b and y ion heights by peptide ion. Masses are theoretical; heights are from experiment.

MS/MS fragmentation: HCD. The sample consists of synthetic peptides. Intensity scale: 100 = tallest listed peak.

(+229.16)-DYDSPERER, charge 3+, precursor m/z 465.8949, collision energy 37
175.1190	20	y_1
230.6350	12	y_3 2+
304.1616	6	y_2
343.6826	9	y_5 2+
345.1971	18	b_1
387.1987	100	y_6 2+
444.7121	2	y_7 2+
508.2605	17	b_2
526.2438	15	y_8 2+
546.7616	3	b_7 2+
623.2874	71	b_3
686.3580	2	y_5
710.3195	10	b_4
936.4148	1	b_6

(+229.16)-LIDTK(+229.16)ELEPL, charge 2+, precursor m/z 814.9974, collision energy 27
229.1547	10	y_2
343.2543	6	b_1
456.3383	3	b_2
571.3653	12	b_3
579.8604	5	b_6 2+
636.4024	12	b_7 2+
672.4130	2	b_4
700.9237	100	b_8 2+
749.4501	9	b_9 2+
1058.6295	8	y_7
1158.7135	1	b_6
1173.6565	2	y_8
1271.7975	1	b_7
1286.7405	2	y_9
1400.8401	6	b_8

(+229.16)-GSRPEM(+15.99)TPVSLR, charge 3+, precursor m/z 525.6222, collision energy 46
175.1190	58	y_1
265.6660	10	b_3 2+
286.1818	9	y_5 2+
288.2030	7	y_2
314.1924	6	b_4 2+
336.7056	1	y_6 2+
375.2350	26	y_3
378.7137	48	b_5 2+
452.2314	9	b_6 2+
474.3035	27	y_4
502.7552	5	b_7 2+
530.3248	5	b_3
571.3562	100	y_5
627.3776	3	b_4
672.4039	11	y_6
756.4202	25	b_5

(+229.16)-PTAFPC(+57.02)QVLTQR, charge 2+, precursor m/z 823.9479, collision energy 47
175.1190	74	y_1
303.1775	16	y_2
327.2230	4	b_1
404.2252	13	y_3
428.2707	79	b_2
499.3078	100	b_3
517.3093	10	y_4
616.3777	5	y_5
646.3762	89	b_4
743.4290	1	b_5
744.4363	4	y_6
903.4596	6	b_6
904.4669	4	y_7
1001.5197	7	y_8
1031.5182	3	b_7
1148.5881	2	y_9
1219.6252	1	y_10
1320.6729	1	y_11

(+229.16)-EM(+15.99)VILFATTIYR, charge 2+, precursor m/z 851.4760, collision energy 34
175.1190	73	y_1
338.1823	18	y_2
359.2128	100	b_1
451.2664	11	y_3
506.2482	22	b_2
552.3140	16	y_4
605.3166	36	b_3
718.4007	37	b_4
724.3988	26	y_6
831.4847	50	b_5
871.4672	46	y_7
978.5532	23	b_6
984.5513	49	y_8
1049.5903	19	b_7
1097.6354	46	y_9
1150.6379	7	b_8
1196.7037	28	y_10
1343.7391	7	y_11

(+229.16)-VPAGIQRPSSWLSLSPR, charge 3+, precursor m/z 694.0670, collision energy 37
175.1190	43	y_1
272.1717	24	y_2
329.2386	100	b_1
359.2037	16	y_3
426.2914	2	b_2
472.2878	12	y_4
476.3005	12	b_7 2+
497.3285	12	b_3
554.3500	50	b_4
559.3198	22	y_5
611.8589	10	b_10 2+
643.3542	3	y_11 2+
667.4340	22	b_5
672.4039	22	y_6
704.8986	16	b_11 2+
707.3835	3	y_12 2+
761.4406	11	b_12 2+
792.4363	5	y_14 2+
795.4926	12	b_6
804.9566	13	b_13 2+
827.9548	5	y_15 2+
858.4832	14	y_7
861.4987	14	b_14 2+
876.4812	88	y_16 2+
905.0146	4	b_15 2+
945.5153	12	y_8
953.5410	8	b_16 2+
1032.5472	11	y_9
1129.6000	83	y_10

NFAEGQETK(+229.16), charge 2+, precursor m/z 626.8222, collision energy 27
262.1186	91	b_2
333.1557	65	b_3
367.7159	2	y_4 2+
376.2757	31	y_1
396.2267	5	y_5 2+
460.7480	7	y_6 2+
462.1983	31	b_4
477.3234	64	y_2
496.2665	36	y_7 2+
519.2198	7	b_5
569.8007	14	y_8 2+
606.3660	71	y_3
647.2784	10	b_6
734.4246	23	y_4
776.3210	9	b_7
791.4460	100	y_5
877.3687	3	b_8
920.4886	59	y_6
991.5258	39	y_7

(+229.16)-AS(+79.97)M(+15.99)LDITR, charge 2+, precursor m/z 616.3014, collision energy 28
175.1190	43	y_1
276.1666	10	y_2
301.2073	16	b_1
389.2507	100	y_3
468.2057	13	b_2
504.2776	12	y_4
728.3251	5	b_4
764.3971	14	y_6
843.3521	20	b_5
956.4362	7	b_6

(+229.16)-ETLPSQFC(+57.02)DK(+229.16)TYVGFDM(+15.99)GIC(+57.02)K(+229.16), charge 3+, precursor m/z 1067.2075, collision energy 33
359.2128	45	b_1
376.2757	42	y_1
460.2605	55	b_2
536.3064	41	y_2
573.3445	100	b_3
649.3904	7	y_3
706.4119	13	y_4
757.4293	6	b_5
832.9396	23	b_10 2+
853.4473	28	y_5
883.4634	32	b_11 2+
885.4879	10	b_6
947.0043	39	y_12 2+
964.9951	40	b_12 2+
968.4742	10	y_6
1014.5292	60	b_13 2+
1032.5563	10	b_7
1043.0400	16	b_14 2+
1116.5742	18	b_15 2+
1172.5641	16	y_8
1174.0876	32	b_16 2+
1271.6326	7	y_9
1307.6139	32	b_9
1314.1390	24	y_18 2+
1370.6810	6	y_19 2+

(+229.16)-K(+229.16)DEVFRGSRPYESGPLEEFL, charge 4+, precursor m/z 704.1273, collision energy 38
132.1019	34	y_1
279.1703	49	y_2
294.2177	3	b_1 2+
351.7312	13	b_2 2+
416.2525	4	b_3 2+
465.7867	3	b_4 2+
511.9682	3	b_9 3+
539.3209	3	b_5 2+
587.4281	5	b_1
598.6736	2	b_11 3+
617.3714	5	b_6 2+
641.6878	11	b_12 3+
670.6985	8	b_13 3+
689.3982	3	b_8 2+
689.7056	58	b_14 3+
702.4550	32	b_2
722.0566	24	b_15 3+
759.7512	49	b_16 3+
767.4487	6	b_9 2+
802.7654	100	b_17 3+
845.7797	61	b_18 3+
894.8024	4	b_19 3+

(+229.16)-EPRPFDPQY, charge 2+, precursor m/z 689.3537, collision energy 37
182.0812	1	y_1
310.1397	1	y_2
359.2128	18	b_1
407.1925	6	y_3
428.7476	2	b_5 2+
486.2610	100	b_6 2+
534.7874	2	b_7 2+
598.8167	3	b_8 2+
612.3667	2	b_3
766.3406	1	y_6
971.5148	8	b_6
1019.4945	12	y_8